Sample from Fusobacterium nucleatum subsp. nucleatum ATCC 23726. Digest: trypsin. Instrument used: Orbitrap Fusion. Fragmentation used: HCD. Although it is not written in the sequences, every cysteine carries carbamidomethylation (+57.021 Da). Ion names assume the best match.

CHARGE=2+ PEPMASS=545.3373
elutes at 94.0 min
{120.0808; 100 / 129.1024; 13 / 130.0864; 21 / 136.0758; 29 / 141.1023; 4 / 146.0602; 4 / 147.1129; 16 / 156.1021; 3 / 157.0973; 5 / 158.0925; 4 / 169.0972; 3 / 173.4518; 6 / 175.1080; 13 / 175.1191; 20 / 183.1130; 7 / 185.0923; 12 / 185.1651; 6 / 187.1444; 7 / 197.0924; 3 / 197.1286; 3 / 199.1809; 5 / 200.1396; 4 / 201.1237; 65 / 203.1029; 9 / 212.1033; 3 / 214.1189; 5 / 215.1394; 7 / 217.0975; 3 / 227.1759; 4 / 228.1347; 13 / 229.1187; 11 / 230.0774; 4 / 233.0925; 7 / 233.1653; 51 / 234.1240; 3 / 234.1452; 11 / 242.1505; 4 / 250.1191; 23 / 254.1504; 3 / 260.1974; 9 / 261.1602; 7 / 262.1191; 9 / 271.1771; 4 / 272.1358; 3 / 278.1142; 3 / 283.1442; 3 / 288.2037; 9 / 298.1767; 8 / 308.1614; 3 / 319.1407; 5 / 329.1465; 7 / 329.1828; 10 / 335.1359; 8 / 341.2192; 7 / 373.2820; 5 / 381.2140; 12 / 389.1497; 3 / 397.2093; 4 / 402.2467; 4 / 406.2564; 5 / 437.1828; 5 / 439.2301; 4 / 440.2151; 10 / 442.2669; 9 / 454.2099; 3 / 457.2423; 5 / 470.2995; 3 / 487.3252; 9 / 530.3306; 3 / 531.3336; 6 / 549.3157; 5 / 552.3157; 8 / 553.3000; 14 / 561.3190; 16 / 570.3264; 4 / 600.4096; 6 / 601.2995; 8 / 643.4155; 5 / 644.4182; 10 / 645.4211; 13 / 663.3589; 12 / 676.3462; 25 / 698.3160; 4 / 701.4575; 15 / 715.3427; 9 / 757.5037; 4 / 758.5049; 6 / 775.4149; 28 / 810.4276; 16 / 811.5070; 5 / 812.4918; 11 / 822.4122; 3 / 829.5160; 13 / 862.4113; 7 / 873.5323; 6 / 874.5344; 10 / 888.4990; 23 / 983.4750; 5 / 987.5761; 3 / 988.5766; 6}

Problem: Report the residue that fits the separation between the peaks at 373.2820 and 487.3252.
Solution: Subtraction gives 114.0432, which matches the residue mass of asparagine (N) (114.0429).

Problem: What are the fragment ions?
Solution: y1 = 147.1129 | y2 = 260.1974 | y3 = 373.2820 | y4 = 487.3252 | y5 = 600.4096 | y6 = 701.4575 | y7 = 829.5160 | b2 = 261.1602 | y1-H2O = 129.1024 | y1-NH3 = 130.0864 | y4-NH3 = 470.2995 | y7-H2O = 811.5070 | y7-NH3 = 812.4918 | y7-H2O(2+) = 406.2564 | a2 = 233.1653 | int(TLN) = 329.1828 | int(LNL) = 341.2192 | int(TLNL) = 442.2669 | int(QTLN) = 457.2423 | imm. F = 120.0808

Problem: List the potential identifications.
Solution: FLQTLNLIK, very high
Probable second peptide in the scan: TTLVDCLLR/2 at m/z 545.80, with y1 = 175.1191 | b2 = 203.1029 | y2 = 288.2037 | y4 = 561.3190 | y5 = 676.3462 | y6 = 775.4149 | y7 = 888.4990